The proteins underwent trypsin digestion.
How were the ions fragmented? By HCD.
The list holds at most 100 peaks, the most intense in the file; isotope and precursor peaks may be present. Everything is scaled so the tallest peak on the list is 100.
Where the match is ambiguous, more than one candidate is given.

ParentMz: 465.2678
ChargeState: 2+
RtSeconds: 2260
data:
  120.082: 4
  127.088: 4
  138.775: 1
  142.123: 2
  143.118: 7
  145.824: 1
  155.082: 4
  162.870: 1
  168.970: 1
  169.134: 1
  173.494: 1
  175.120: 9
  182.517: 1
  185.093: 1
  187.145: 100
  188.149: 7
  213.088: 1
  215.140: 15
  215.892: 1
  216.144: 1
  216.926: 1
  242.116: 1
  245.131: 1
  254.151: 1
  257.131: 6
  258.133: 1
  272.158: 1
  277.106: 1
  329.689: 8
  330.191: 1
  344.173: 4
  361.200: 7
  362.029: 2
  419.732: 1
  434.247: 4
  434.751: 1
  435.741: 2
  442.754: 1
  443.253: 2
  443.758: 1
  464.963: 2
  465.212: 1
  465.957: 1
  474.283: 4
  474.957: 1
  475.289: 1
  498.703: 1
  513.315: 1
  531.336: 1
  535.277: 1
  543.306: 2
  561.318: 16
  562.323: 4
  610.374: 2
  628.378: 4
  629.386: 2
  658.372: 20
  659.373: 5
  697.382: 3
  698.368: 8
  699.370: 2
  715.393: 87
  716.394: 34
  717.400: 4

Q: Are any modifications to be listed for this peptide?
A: Negative.

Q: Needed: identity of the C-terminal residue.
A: Residue: arginine (R).

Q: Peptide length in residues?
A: Length: 8 residues.

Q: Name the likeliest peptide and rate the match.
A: {"TLGPSLWR": 0.99}

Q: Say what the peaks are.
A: GP-CO internal 127.088, GP internal 155.082, y1 175.120, PS internal 185.093, a2 187.145, a2 isotope 188.149, b2 215.140, b2 isotope 216.144, GPS internal 242.116, b3-H2O 254.151, y5++ 329.689, y5++ isotope 330.191, y2-NH3 344.173, y2 361.200, y3 474.283, y3 isotope 475.289, y4-H2O 543.306, y4 561.318, y4 isotope 562.323, y5 658.372, y5 isotope 659.373, y6-H2O 697.382, y6-NH3 698.368, y6-NH3 isotope 699.370, y6 715.393, y6 isotope 716.394, y6 2nd isotope 717.400

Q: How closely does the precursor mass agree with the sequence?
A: The expected m/z is 465.2638, making the error +8.6 ppm.